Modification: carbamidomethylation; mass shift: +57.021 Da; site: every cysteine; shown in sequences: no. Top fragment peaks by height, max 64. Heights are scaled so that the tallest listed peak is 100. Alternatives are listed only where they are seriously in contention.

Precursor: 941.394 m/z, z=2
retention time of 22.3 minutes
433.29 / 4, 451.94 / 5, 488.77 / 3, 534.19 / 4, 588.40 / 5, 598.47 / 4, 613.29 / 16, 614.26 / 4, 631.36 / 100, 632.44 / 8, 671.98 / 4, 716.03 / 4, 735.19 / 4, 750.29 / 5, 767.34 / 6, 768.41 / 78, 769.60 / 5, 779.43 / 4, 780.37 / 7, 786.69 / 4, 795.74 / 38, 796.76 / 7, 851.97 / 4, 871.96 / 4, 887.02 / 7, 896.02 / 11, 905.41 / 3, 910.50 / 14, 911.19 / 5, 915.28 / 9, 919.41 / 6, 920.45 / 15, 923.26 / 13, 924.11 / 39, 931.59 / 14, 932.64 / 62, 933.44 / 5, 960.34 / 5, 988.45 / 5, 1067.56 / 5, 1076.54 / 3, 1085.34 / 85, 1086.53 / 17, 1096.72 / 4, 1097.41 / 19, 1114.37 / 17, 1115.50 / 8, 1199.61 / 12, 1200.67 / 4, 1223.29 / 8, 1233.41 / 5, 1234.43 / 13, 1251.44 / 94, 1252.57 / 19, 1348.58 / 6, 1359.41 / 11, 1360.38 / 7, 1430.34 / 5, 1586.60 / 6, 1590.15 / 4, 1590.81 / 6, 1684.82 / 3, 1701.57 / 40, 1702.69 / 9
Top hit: YQCACNPGYHPTHDR[+6.0201]
Reliability: very high, 99%
Other contenders: none close
Formula: C72[13C]6H110N26O25S2
Calculated mass: 1880.7778 Da
Share of listed intensity explained: 79%
Bond coverage: 13 of 14
Species: Mus musculus
Neutral mass: 1880.773 Da
Ions assigned: 631.36: y5 | 1251.44: b10 | 1085.34: y9 | 768.41: y6 | 932.64: precursor-H2O²⁺ | 1701.57: b14 | 795.74: y13²⁺ | 1097.41: b9-NH3 | 1252.57: b10 isotope | 1114.37: b9 | 1086.53: y9 isotope | 613.29: y5-H2O | 931.59: y7 | 1234.43: b10-NH3 | 923.26: a8 | 1199.61: y10 | 1359.41: y11 | 1702.69: b14 isotope | 632.44: y5 isotope | 1115.50: b9 isotope | 1360.38: y11 isotope | 780.37: b6-NH3 | 1348.58: b11 | 1590.81: y13 | 1586.60: b13 | 988.45: y8 | 451.94: b3 | 1067.56: y9-H2O | 750.29: y6-H2O | 769.60: y6 isotope | 1233.41: b10-H2O | 433.29: y3 | 716.03: y12²⁺ | 534.19: y4 | 1200.67: y10 isotope

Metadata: organism=Mus musculus. Sample details: strain: TtT/GF; material: cultured cells; silac mix: vehicle (light) and TGFβ (heavy); fraction: fraction 15. For digestion, trypsin was used. The measurements were made on LTQ Orbitrap. The fragment scans are low resolution (about ±0.5 m/z).